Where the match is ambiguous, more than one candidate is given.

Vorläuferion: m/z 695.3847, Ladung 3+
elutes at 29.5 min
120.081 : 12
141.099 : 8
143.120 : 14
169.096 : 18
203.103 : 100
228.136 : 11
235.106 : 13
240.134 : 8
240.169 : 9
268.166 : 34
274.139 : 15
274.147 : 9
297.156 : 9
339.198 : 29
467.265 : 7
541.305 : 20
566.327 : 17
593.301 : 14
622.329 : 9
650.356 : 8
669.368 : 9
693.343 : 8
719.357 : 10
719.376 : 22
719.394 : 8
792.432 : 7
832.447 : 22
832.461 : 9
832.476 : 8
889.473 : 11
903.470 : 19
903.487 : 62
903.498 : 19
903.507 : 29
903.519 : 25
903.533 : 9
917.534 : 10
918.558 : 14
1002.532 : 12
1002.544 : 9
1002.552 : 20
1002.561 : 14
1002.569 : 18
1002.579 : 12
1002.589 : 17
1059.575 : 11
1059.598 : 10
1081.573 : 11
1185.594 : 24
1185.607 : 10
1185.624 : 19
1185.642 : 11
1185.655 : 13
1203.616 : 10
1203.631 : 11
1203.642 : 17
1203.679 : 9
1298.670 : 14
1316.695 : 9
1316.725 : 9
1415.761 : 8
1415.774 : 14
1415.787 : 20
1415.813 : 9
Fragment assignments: 203.103 (y2+), 274.139 (y3+), 541.305 (y6+), 669.368 (y7+), 719.376 (b7+), 832.461 (b8+), 903.498 (b9+), 1002.561 (b10+), 1059.575 (b11+), 1203.642 (b13+), 1316.725 (b14+), 1415.787 (b15+), 1185.624 (b13-H2O+), 228.136 (int AVG), 268.166 (int PAV), 297.156 (int QPA)
Match: IPPPGEQLAVGGSLVQPAVAPS
Probability correct: 99%
Molecular formula: C94H154N24O29; Bond coverage: 11 of 21; Protein: Adaptin ear-binding coat-associated protein 2 (NECAP2, Q9NVZ3); Protein positions: 200-221; Organism: Homo sapiens; Observed mass: 2083.132 Da

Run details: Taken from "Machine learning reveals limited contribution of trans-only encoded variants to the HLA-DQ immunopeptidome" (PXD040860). The material is from Homo sapiens. Sample details: run type: fraction series; strain: IHW09090; material: HLA-homozygous B lymphoblastoid cells; medium: RPMI with 15% fetal bovine serum and sodium pyruvate; extract: HLA-DQ-bound peptides (SPVL3 antibody affinity eluate); fraction: RP-HPLC fraction 23. Digestion: none; peptides measured without protease treatment. Data acquired on TripleTOF 5600.